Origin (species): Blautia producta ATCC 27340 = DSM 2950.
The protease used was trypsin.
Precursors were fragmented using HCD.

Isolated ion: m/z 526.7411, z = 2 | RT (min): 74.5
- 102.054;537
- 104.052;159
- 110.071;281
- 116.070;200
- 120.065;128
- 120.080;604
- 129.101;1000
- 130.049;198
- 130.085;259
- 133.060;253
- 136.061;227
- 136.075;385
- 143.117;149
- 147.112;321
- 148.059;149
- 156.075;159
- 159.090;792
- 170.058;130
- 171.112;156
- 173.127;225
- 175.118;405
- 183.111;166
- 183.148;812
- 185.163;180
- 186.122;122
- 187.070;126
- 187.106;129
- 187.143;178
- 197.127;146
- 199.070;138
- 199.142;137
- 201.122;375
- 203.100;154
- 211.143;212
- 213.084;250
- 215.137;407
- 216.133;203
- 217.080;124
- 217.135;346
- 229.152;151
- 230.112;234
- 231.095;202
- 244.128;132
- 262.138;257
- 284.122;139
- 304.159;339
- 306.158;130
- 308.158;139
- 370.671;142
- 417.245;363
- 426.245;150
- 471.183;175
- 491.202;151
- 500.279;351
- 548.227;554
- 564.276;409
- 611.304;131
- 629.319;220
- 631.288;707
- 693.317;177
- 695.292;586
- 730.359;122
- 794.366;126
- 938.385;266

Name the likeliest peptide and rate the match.
(pyro)-QFTEM(ox)IER (prob. 0.99)

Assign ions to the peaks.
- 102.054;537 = E immonium
- 104.052;159 = M immonium
- 110.071;281 = n/a
- 116.070;200 = n/a
- 120.065;128 = n/a
- 120.080;604 = F immonium
- 129.101;1000 = n/a
- 130.049;198 = n/a
- 130.085;259 = n/a
- 133.060;253 = n/a
- 136.061;227 = n/a
- 136.075;385 = n/a
- 143.117;149 = n/a
- 147.112;321 = n/a
- 148.059;149 = n/a
- 156.075;159 = n/a
- 159.090;792 = n/a
- 170.058;130 = n/a
- 171.112;156 = n/a
- 173.127;225 = n/a
- 175.118;405 = y1
- 183.111;166 = n/a
- 183.148;812 = n/a
- 185.163;180 = n/a
- 186.122;122 = n/a
- 187.070;126 = n/a
- 187.106;129 = n/a
- 187.143;178 = n/a
- 197.127;146 = n/a
- 199.070;138 = n/a
- 199.142;137 = n/a
- 201.122;375 = n/a
- 203.100;154 = n/a
- 211.143;212 = n/a
- 213.084;250 = n/a
- 215.137;407 = n/a
- 216.133;203 = n/a
- 217.080;124 = n/a
- 217.135;346 = n/a
- 229.152;151 = n/a
- 230.112;234 = n/a
- 231.095;202 = n/a
- 244.128;132 = n/a
- 262.138;257 = n/a
- 284.122;139 = n/a
- 304.159;339 = y2
- 306.158;130 = n/a
- 308.158;139 = n/a
- 370.671;142 = n/a
- 417.245;363 = y3
- 426.245;150 = n/a
- 471.183;175 = b4-H2O
- 491.202;151 = n/a
- 500.279;351 = y4-CH4SO
- 548.227;554 = n/a
- 564.276;409 = y4
- 611.304;131 = n/a
- 629.319;220 = y5-CH4SO
- 631.288;707 = n/a
- 693.317;177 = y5
- 695.292;586 = n/a
- 730.359;122 = n/a
- 794.366;126 = y6
- 938.385;266 = n/a

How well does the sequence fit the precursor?
The calculated m/z equals 526.7395; accordingly, the error equals +3.0 ppm.

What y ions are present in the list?
y1, y2, y3, y4, y5 and y6.

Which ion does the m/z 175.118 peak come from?
The peak at m/z 175.118 is the ion y1, which here means the last residue (R), charge 1+.

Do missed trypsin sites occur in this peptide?
Count: 0.